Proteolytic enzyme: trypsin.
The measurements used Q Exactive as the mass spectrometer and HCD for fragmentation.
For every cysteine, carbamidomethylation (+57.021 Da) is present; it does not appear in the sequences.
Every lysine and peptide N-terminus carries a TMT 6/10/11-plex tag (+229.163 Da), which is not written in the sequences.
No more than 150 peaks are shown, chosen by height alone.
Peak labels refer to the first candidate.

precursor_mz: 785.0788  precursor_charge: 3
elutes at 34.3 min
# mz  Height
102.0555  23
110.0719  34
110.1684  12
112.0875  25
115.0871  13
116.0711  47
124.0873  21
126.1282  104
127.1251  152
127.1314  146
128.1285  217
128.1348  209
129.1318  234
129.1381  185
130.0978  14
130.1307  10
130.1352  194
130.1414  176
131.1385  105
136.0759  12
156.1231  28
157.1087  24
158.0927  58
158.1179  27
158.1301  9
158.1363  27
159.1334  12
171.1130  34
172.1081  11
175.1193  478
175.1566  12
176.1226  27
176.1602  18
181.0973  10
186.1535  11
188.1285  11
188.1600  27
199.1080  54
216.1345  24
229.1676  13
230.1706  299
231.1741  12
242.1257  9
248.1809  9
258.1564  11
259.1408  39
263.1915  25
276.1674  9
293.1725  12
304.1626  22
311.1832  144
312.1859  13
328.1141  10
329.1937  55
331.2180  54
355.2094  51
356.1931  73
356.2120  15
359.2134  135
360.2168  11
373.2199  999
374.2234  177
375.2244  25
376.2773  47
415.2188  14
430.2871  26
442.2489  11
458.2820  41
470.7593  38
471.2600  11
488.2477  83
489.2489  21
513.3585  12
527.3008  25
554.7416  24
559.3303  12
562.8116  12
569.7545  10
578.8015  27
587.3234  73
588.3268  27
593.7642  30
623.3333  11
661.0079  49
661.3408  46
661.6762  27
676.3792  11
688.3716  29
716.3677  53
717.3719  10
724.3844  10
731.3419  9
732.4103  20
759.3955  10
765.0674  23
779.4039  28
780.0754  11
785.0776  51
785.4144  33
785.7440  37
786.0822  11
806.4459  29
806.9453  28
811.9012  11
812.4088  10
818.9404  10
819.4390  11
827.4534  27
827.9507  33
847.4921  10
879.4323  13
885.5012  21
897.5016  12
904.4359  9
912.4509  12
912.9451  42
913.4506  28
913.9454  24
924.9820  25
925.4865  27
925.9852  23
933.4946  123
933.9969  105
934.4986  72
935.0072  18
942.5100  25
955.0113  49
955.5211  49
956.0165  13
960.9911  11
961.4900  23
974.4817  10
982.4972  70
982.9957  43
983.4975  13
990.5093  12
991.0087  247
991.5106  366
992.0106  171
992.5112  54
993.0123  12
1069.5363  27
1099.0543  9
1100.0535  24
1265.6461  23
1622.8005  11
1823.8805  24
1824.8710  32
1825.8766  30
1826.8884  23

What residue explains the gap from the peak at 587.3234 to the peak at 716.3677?
For a gap of 129.0443, the match is glutamate (E), with residue mass 129.0426.

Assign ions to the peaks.
175.1193 (y1 +R); 276.1674 (y2 +T); 373.2199 (y3 +P); 488.2477 (y4 +D); 359.2134 (b1 +E); 458.2820 (b2 +V); 587.3234 (b3 +E); 716.3677 (b4 +E); 879.4323 (b5 +Y); 827.4534 (b9++); 933.4946 (b11++ +PD); 991.0087 (b12++ +D); 157.1087 (y1-H2O); 158.0927 (y1-NH3); 258.1564 (y2-H2O); 259.1408 (y2-NH3); 355.2094 (y3-H2O); 356.1931 (y3-NH3); 818.9404 (b9-NH3++); 924.9820 (b11-NH3++); 982.4972 (b12-NH3++); 331.2180 (a1); 430.2871 (a2); 559.3303 (a3); 688.3716 (a4); 779.4039 (p-NH3+++); 785.0776 (p+++); 171.1130 (internal PT-CO); 181.0973 (internal PT-H2O); 199.1080 (internal PT); 328.1141 (internal PDD); 102.0555 (immonium E); 112.0875 (immonium R-NH3); 136.0759 (immonium Y); 230.1706 (whole tag); 126.1282 (reporter ion); 127.1251 (reporter ion); 127.1314 (reporter ion); 128.1285 (reporter ion); 128.1348 (reporter ion); 129.1318 (reporter ion); 129.1381 (reporter ion); 130.1307 (reporter ion); 130.1352 (reporter ion); 130.1414 (reporter ion); 131.1385 (reporter ion); 176.1226 (y1 isotope); 231.1741 (whole tag isotope); 356.2120 (y3-H2O isotope); 360.2168 (b1 isotope); 374.2234 (y3 isotope); 375.2244 (y3 2nd isotope); 489.2489 (y4 isotope); 588.3268 (b3 isotope); 717.3719 (b4 isotope); 785.4144 (p+++ isotope); 785.7440 (p+++ 2nd isotope); 786.0822 (p+++ 3rd isotope); 819.4390 (b9-NH3++ isotope); 827.9507 (b9++ isotope); 925.4865 (b11-NH3++ isotope); 925.9852 (b11-NH3++ 2nd isotope); 933.9969 (b11++ isotope); 934.4986 (b11++ 2nd isotope); 935.0072 (b11++ 3rd isotope); 982.9957 (b12-NH3++ isotope); 983.4975 (b12-NH3++ 2nd isotope); 991.5106 (b12++ isotope); 992.0106 (b12++ 2nd isotope); 992.5112 (b12++ 3rd isotope)

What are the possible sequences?
EVEEYKNFRPDDPTR - 99%

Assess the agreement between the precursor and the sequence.
The deviation from the calculated m/z of 785.0778 is +1.3 ppm.

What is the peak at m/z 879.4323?
m/z 879.4323 is assigned as b5, that is, the first 5 residues (EVEEY), charge 1+.

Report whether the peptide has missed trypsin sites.
missed=1; after K6.

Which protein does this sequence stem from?
Dynamin-2 (Dnm2, P39054), residues 310 to 324.